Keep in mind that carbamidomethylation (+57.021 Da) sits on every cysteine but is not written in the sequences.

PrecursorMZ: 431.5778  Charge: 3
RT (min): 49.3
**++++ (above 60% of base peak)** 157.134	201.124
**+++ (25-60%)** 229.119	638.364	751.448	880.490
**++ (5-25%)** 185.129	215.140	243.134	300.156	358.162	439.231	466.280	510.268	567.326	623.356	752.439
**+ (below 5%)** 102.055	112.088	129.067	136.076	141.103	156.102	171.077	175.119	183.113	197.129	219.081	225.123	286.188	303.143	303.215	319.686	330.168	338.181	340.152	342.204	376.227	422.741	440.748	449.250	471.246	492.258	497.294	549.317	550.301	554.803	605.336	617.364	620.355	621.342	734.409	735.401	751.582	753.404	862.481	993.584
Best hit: ALDIEIATYRK (0.99)
Elemental formula: C58H97N15O18 | Error: -1.6 ppm | Share of listed intensity explained: 85% | Termini: one end was not made by the enzyme
Assigned peaks: y2 303.215 | y3 466.280 | y4 567.326 | y5 638.364 | y5 2+ 319.686 | y6 751.448 | y6 2+ 376.227 | y7 880.490 | y7 2+ 440.748 | y8 993.584 | y8 2+ 497.294 | y9 2+ 554.803 | b2 185.129 | b3 300.156 | y2-NH3 286.188 | y3-NH3 449.250 | y4-H2O 549.317 | y4-NH3 550.301 | y5-H2O 620.355 | y5-NH3 621.342 | y7-H2O 862.481 | a2 157.134 | LD-CO internal 201.124 | IE-CO internal 215.140 | IE-H2O internal 225.123 | LD internal 229.119 | IE internal 243.134 | DIE-H2O internal 340.152 | LDI internal 342.204 | DIE internal 358.162 | LDIE internal 471.246 | ATYR internal 492.258 | immonium E 102.055 | immonium R-NH3 112.088 | immonium Y 136.076

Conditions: Organism: Homo sapiens. Conditions of this sample: material: brain tumor tissue; clinical group: meningioma. Enzymatic digestion was performed using trypsin. These are HCD spectra acquired on Q Exactive.